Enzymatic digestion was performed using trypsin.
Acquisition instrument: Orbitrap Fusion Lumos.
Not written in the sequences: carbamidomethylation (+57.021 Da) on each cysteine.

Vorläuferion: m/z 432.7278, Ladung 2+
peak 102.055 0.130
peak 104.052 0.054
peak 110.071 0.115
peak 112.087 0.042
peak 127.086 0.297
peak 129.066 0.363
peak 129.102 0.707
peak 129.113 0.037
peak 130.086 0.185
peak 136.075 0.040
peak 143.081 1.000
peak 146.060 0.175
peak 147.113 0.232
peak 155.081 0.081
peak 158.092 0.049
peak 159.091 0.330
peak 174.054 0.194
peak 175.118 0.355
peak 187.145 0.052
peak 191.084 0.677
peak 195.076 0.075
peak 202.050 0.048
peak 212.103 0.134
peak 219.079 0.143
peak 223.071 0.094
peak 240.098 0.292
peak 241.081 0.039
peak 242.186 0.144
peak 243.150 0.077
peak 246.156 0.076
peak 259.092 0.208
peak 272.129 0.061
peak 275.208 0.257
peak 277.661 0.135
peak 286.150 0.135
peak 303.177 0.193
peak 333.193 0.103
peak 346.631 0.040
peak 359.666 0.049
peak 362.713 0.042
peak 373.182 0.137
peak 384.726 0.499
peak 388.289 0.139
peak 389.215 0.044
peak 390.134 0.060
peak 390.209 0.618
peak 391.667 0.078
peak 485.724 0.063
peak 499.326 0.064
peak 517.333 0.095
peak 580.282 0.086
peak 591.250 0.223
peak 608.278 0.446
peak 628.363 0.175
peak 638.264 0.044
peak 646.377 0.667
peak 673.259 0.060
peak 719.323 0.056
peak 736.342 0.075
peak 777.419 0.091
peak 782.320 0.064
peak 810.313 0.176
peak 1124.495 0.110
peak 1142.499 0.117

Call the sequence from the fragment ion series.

The precursor's neutral mass is 863.441 Da, given m/z 432.7278 and charge 2+.

Starting from water plus a proton (19.018), the y series reads from the C-terminus:
y1 147.113: +128.095 = K
y2 275.208: +128.095 = K
y3 388.289: +113.081 = L/I
y4 517.333: +129.044 = E
y5 646.377: +129.044 = E
y6 777.419: +131.042 = M
From the last y ion up to MH+: 87.03 = S

SMEEIKK matches; calculated mass 863.442 Da. The ladders do not distinguish L from I.

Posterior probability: 99%
Matched peaks: 102.055 immonium E | 104.052 immonium M | 129.102 y1-H2O | 130.086 y1-NH3 | 147.113 y1 | 191.084 a2 | 219.079 b2 | 275.208 y2 | 388.289 y3 | 389.215 y6++ | 390.134 internal MEE | 499.326 y4-H2O | 517.333 y4 | 628.363 y5-H2O | 646.377 y5 | 777.419 y6